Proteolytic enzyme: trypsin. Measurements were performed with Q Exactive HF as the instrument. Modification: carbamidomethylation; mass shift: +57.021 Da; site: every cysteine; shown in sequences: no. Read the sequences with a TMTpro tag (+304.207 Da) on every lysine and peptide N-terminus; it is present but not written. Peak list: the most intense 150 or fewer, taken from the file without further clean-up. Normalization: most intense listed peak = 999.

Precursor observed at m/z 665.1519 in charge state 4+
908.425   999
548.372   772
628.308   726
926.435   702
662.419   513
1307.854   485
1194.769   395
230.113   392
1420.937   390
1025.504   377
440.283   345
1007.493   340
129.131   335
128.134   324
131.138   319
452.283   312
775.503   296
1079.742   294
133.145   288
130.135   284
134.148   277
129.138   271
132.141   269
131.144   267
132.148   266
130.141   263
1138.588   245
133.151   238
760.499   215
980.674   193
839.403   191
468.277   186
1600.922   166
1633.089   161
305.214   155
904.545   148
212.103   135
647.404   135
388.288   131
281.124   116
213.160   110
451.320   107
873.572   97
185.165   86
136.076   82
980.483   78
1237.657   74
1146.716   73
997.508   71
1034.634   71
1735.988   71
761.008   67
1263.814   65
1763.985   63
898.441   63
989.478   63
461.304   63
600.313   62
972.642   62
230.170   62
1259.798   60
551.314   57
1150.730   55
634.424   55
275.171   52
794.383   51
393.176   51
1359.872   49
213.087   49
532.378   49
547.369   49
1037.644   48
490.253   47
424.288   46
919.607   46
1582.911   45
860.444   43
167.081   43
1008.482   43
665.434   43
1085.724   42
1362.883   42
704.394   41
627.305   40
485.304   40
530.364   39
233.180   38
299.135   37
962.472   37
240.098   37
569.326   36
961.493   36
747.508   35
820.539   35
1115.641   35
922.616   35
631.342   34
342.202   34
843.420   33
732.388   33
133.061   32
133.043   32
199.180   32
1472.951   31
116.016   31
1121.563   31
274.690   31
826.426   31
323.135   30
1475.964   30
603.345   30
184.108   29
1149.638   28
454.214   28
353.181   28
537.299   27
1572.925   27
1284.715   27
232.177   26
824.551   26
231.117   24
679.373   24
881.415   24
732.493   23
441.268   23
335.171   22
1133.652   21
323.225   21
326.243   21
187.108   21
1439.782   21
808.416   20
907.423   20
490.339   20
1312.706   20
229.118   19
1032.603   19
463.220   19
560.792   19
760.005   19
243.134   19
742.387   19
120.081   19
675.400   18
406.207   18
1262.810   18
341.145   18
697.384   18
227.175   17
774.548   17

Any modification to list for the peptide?
No modification to report.

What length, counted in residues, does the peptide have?
It has 15 residues.

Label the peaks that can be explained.
- y1, 451.320
- y2, 548.372
- y2++, 274.690
- y3, 980.674
- y4, 1079.742
- y5, 1194.769
- y6, 1307.854
- y7, 1420.937
- y8++, 760.499
- y9, 1633.089
- b1, 468.277
- b2, 628.308
- b4, 839.403
- b5, 926.435
- b6, 1025.504
- b7, 1138.588
- b8, 1237.657
- y2-H2O, 530.364
- b5-H2O, 908.425
- b6-H2O, 1007.493
- b6-NH3, 1008.482
- b7-NH3, 1121.563
- a1, 440.283
- a2, 600.313
- a5, 898.441
- a6, 997.508
- internal-PN-CO, 184.108
- internal-VL-CO, 185.165
- internal-SV, 187.108
- internal-II-CO, 199.180
- internal-PN, 212.103
- internal-VL, 213.160
- internal-II, 227.175
- internal-ID, 229.118
- internal-PNS-H2O, 281.124
- internal-PNS, 299.135
- internal-LVI, 326.243
- internal-IID, 342.202
- internal-VIID, 441.268
- internal-VK, 532.378
- internal-DVK, 647.404
- imm C(cam), 133.043
- imm Y, 136.076
- whole tag, 305.214
- tag reporter, 128.134
- tag reporter, 129.131
- tag reporter, 129.138
- tag reporter, 130.135
- tag reporter, 130.141
- tag reporter, 131.138
- tag reporter, 131.144
- tag reporter, 132.141
- tag reporter, 132.148
- tag reporter, 133.145
- tag reporter, 133.151
- tag reporter, 134.148

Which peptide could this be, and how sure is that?
1. YCPNSVLVIIDVKPK - confident

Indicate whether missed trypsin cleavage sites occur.
Missed cleavages: none.

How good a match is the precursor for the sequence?
The computed m/z is 665.1525; the error is therefore -0.9 ppm.